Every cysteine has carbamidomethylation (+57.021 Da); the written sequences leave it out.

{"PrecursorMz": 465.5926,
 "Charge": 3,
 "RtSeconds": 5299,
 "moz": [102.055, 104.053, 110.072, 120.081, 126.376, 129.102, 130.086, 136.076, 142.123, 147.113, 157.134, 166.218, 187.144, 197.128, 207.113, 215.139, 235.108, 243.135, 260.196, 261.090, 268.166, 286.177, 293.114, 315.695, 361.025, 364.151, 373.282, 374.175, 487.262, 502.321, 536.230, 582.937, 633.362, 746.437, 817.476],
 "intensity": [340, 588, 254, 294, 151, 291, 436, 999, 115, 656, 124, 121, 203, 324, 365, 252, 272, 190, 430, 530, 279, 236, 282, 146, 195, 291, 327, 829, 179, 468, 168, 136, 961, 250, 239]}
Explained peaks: 102.055 E immonium | 104.053 M immonium | 129.102 y1-H2O | 130.086 y1-NH3 | 136.076 Y immonium | 147.113 y1 | 187.144 y3++ | 197.128 b2-H2O | 207.113 AY-CO internal | 215.139 b2 | 235.108 AY internal | 243.135 EL internal | 260.196 y2 | 261.090 ME internal | 268.166 b3-H2O | 286.177 b3 | 293.114 YE internal | 364.151 AYE internal | 373.282 y3 | 374.175 LME internal | 502.321 y4 | 633.362 y5 | 746.437 y6 | 817.476 y7
Candidate sequences:
#1 ITAYEALMELIK (almost certain)
Mods: none | Monoisotopic mass: 1393.7527 Da | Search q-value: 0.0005

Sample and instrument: The protein sample was treated with trypsin for digestion. For these spectra the fragmentation method was HCD.